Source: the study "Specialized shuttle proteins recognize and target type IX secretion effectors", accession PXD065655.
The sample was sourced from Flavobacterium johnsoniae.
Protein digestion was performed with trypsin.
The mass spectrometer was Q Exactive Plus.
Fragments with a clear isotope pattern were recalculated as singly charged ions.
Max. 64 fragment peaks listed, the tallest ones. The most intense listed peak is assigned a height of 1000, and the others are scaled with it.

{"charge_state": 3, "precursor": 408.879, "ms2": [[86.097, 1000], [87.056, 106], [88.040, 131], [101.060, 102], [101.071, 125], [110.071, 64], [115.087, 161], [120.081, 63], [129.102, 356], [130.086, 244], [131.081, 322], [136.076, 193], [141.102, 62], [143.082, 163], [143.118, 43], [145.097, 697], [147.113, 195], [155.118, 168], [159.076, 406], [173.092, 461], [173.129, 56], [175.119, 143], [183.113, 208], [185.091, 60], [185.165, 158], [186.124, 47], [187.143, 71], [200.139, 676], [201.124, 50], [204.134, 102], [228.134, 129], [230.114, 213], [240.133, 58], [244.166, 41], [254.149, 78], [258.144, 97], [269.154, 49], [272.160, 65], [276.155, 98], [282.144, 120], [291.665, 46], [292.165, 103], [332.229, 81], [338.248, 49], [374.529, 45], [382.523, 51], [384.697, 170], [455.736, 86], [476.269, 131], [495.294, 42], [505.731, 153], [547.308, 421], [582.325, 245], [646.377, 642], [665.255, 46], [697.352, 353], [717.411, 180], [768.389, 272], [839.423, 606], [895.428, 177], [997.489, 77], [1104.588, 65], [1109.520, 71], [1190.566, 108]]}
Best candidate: NLSAAADSYK[Carbamidomethyl]K
Conf.: moderate, 75%
Not ruled out: another sequence or form (very low, 25%)
Neutral mass: 1223.615 Da
Fragment assignments: 147.11 -> y1 +K | 332.23 -> y2 +K[Carbamidomethyl] | 495.29 -> y3 +Y | 582.33 -> y4 +S | 291.67 -> y4 2+ | 697.35 -> y5 +D | 768.39 -> y6 +A | 384.70 -> y6 2+ | 839.42 -> y7 +A | 455.74 -> y8 2+ +A | 997.49 -> y9 +S | 228.13 -> b2 +NL | 129.10 -> y1-H2O | 130.09 -> y1-NH3 | 87.06 -> a1 | 200.14 -> a2 | 230.11 -> internal SAA | 254.15 -> internal LSA-H2O | 272.16 -> internal LSA | 86.10 -> imm(L/I) | 88.04 -> imm(D) | 136.08 -> imm(Y)